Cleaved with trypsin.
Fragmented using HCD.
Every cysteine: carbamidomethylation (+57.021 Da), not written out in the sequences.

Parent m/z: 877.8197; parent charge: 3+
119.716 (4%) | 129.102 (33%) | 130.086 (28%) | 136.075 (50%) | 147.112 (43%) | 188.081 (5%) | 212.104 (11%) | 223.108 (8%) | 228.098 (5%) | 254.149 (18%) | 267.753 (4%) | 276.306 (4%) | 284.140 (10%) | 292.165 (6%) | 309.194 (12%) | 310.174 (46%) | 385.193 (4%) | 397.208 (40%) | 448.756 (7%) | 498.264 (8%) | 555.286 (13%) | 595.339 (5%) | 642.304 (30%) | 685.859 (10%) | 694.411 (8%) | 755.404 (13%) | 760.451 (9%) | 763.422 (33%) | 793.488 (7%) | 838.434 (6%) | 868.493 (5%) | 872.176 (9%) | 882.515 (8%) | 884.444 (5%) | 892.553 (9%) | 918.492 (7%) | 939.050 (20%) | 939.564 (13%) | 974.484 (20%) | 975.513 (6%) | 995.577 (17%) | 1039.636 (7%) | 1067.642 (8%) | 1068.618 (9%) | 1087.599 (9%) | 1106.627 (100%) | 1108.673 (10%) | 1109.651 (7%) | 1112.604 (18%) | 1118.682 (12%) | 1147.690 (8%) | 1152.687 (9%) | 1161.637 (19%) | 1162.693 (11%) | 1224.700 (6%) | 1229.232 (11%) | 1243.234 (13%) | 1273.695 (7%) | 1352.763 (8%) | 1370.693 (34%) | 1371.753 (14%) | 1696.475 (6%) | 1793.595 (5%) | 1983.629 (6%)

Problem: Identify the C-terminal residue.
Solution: K, lysine.

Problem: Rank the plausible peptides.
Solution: PNIRNVVVVDGVRTPFLLSGTSYK - 0.99

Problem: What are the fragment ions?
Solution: y1-H2O 129.102; y1-NH3 130.086; immonium Y 136.075; y1 147.112; b2 212.104; y2 310.174; y3 397.208; y4 498.264; y5 555.286; b5 595.339; y6 642.304; b6 694.411; y7 755.404; b14²⁺ 760.451; y14²⁺ 763.422; b7 793.488; y8 868.493; b16²⁺ 882.515; b8 892.553; b17²⁺ 939.050; b18²⁺ 995.577; b10 1106.627; b21-NH3²⁺ 1109.651; y10 1112.604; b22²⁺ 1161.637

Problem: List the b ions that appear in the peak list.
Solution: b2, b5, b6, b7, b8, b10, b14, b16, b17, b18 and b22.

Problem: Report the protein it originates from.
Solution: Trifunctional enzyme subunit beta, mitochondrial (HADHB, P55084), residues 49 to 72.

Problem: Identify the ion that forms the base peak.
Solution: m/z 1106.627 is due to b10, that is, the first 10 residues (PNIRNVVVVD), charge 1+.

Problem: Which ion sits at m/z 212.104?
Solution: Ion: b2. m/z: 212.104. Corresponds to the first 2 residues (PN), charge 1+.